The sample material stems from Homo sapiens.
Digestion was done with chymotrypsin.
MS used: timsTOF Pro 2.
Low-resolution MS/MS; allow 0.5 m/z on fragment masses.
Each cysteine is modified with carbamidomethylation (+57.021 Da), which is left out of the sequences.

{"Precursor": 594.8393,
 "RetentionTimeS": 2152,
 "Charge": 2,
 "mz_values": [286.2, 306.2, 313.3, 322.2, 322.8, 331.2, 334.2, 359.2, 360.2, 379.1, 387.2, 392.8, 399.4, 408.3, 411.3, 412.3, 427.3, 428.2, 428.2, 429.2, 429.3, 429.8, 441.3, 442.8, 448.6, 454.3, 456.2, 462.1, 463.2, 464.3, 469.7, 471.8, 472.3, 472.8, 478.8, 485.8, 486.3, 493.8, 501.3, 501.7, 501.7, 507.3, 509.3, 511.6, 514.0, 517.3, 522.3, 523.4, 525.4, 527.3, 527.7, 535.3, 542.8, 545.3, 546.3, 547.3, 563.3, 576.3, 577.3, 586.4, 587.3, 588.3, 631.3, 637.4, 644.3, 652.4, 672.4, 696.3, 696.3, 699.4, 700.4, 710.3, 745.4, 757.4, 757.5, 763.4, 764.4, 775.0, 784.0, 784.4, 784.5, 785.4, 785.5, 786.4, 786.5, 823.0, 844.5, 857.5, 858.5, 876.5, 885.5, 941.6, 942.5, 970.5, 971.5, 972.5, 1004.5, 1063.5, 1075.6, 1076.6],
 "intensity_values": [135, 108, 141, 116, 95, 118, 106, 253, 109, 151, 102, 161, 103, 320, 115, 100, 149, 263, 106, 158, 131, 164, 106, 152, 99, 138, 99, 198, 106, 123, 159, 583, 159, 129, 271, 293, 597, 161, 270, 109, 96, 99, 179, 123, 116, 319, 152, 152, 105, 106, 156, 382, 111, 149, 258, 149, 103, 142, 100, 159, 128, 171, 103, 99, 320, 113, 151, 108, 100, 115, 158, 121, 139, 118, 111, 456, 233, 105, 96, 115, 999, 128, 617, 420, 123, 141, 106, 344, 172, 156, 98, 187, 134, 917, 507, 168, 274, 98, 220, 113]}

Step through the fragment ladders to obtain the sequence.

The uncharged mass of the precursor at m/z 594.8393 (2+) is 1187.664 Da.

y ladder, read from the C-terminal end, beginning with water plus a proton (19.018):
y(n) 763.4: +744.4 = a stretch of undetermined residues
y(n) 876.5: +113.1 = L/I
y(n) 1004.5: +128.0 = K/Q
y(n) 1075.6: +71.1 = A
MH+ - last y ion: 113.1 = L/I

b-ion ladder, read starting at the N-terminus, from a single proton (1.007):
b(n) 313.3: +312.3 = tentatively R + R
b(n) 523.4: +210.1 = a gap consistent with L/I + P
b(n) 637.4: +114.0 = N
b(n) 784.5: +147.1 = F
b(n) 970.5: +186.0 = W
Between the last b ion and the whole peptide (MH+ - H2O): 200.2 = a gap consistent with A + E, or L/I + S, or T + V

Across the two ladders, b 523.4 to the complement of y 763.4: 97.1 = P

Result: LA(K/Q)LPNFW{200.2}, incomplete where a mass is shown. Leu and Ile weigh the same, so both are written L.

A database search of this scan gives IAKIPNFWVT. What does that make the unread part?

200.2: VT, 200.116 by calculation
Peptide mass: 1187.670 Da (calculated).

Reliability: confident
Interpreted peaks: 313.3 = b3; 387.2 = y3-18; 408.3 = b4-18; 523.4 = b5; 535.3 = b9^2+; 637.4 = b6; 745.4 = y6-18; 763.4 = y6; 764.4 = y6 M+1; 784.5 = b7; 785.4 = b7 M+1; 876.5 = y7; 970.5 = b8; 971.5 = b8 M+1; 1004.5 = y8; 1075.6 = y9; 1076.6 = y9 M+1